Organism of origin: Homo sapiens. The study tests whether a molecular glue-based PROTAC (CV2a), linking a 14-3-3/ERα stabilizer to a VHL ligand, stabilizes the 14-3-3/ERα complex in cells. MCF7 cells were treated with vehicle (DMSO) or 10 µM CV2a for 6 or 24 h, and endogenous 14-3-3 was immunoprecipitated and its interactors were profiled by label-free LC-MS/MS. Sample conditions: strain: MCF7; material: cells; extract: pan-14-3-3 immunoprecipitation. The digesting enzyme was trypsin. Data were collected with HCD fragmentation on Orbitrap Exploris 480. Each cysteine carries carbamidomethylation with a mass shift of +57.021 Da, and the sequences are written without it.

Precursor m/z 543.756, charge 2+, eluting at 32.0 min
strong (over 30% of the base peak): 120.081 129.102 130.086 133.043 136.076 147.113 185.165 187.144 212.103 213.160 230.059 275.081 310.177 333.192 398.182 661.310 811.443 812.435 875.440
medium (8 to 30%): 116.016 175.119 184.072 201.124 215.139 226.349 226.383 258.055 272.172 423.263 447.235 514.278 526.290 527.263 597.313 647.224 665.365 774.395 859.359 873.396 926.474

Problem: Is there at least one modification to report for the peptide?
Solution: No modification to report.

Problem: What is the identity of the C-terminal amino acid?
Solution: It is lysine (K).

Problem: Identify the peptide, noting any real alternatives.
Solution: CNFNQLYK [99%]

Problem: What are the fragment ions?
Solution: imm. F (120.08) | y_1-H2O (129.10) | y_1-NH3 (130.09) | a_1 (133.04) | imm. Y (136.08) | y_1 (147.11) | b_2-NH3 (258.06) | b_2 (275.08) | y_2 (310.18) | y_3 (423.26) | b_5-NH3 (647.22) | y_5 (665.37) | y_6 (812.44) | y_7 (926.47)

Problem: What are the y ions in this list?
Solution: y1, y2, y3, y5, y6 and y7.

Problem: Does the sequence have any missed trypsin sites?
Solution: None were missed.

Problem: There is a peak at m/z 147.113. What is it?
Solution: At m/z 147.113: y_1, corresponding to the last residue (K), charge 1+.